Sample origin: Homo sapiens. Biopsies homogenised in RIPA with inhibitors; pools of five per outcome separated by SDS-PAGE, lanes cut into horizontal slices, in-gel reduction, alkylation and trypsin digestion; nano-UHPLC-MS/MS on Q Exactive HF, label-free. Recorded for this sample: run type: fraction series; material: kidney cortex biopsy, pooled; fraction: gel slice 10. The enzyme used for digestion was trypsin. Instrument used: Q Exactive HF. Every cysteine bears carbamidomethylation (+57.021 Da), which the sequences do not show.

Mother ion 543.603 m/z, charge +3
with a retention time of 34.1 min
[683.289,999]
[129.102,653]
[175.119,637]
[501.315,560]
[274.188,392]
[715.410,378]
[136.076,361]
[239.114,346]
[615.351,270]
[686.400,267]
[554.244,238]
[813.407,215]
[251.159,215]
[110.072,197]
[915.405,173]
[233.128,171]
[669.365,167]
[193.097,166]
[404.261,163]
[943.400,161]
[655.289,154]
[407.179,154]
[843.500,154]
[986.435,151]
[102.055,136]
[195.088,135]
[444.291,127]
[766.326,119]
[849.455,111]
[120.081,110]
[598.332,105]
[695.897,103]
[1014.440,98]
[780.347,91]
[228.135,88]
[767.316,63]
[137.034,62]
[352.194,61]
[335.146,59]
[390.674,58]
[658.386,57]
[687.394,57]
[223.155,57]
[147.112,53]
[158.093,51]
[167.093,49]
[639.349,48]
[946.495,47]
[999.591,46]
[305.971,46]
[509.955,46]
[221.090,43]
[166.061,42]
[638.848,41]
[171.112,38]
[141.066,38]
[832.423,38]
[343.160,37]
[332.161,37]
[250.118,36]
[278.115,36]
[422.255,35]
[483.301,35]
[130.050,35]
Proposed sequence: unidentified